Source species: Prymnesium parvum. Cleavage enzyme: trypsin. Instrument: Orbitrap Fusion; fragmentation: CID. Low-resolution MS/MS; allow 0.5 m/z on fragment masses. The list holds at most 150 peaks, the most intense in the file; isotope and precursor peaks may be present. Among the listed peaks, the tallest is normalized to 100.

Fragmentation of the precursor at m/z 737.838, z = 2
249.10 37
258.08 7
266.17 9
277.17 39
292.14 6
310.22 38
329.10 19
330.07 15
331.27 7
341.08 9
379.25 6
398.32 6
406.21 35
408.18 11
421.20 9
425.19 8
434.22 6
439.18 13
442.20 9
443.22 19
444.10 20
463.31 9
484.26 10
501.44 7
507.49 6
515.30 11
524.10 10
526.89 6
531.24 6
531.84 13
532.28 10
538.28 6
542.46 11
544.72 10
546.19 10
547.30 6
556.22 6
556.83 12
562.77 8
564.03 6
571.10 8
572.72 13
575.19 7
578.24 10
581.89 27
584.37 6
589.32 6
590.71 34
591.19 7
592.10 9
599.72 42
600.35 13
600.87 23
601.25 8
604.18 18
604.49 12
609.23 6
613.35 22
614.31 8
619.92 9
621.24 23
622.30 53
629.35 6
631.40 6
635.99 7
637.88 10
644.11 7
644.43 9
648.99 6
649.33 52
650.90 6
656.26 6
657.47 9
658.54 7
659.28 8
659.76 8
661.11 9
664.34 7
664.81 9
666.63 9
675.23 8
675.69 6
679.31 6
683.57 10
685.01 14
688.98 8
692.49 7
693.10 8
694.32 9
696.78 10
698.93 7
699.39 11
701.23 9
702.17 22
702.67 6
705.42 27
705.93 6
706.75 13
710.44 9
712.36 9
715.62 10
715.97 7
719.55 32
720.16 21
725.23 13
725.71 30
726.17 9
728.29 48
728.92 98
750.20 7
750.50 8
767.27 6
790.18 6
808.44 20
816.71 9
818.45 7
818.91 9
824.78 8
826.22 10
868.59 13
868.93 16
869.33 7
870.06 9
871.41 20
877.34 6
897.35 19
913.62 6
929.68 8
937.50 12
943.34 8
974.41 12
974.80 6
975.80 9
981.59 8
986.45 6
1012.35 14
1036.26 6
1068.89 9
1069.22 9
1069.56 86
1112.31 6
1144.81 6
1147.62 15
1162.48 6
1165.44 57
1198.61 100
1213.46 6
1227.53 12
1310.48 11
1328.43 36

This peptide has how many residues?
12 residues in total.

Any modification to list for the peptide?
Yes. Modification entry: oxidation on M6.

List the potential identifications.
YIEGDM(ox)TPIEYK
Confidence in the match: 99%
Lower-ranked matches: none

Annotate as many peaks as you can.
249.10 → a2
277.17 → b2
292.14 → y2-H2O
310.22 → y2
406.21 → b3
421.20 → y3-H2O
439.18 → y3
463.31 → b4
578.24 → b5
599.72 → y10 2+
631.40 → y5-H2O
649.33 → y5
725.23 → b6
728.92 → prec-H2O 2+
750.50 → y6
826.22 → b7
897.35 → y7
1012.35 → y8
1069.56 → y9
1165.44 → b10
1198.61 → y10
1310.48 → b11-H2O
1328.43 → b11

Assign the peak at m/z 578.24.
m/z 578.24 is due to b5, that is, the first 5 residues (YIEGD), charge 1+.

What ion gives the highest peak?
The signal at m/z 1198.61 is annotated y10: the last 10 residues (EGDMTPIEYK), charge 1+.